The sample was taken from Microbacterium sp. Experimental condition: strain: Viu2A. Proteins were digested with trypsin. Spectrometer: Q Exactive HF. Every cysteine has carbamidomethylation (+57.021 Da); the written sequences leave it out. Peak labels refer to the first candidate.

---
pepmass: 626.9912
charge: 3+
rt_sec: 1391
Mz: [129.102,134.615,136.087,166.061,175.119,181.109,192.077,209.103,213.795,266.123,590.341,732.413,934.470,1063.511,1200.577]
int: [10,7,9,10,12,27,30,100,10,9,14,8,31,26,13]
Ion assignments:
b(2)+: 209.103
y(8)+: 934.470
a(2)+: 181.109
y(9)+: 1063.511
y(4)+: 590.341
y(10)+: 1200.577
y(1)+: 175.119
b(3)+: 266.123
y(6)+: 732.413
Assignment: AHGVSVKHESDAAWTKR (0.99)
Molecular formula: C81H127N27O25
Calculated monoisotopic mass: 1877.9496 Da
Precursor error: +1.1 ppm
Matched intensity: 76%
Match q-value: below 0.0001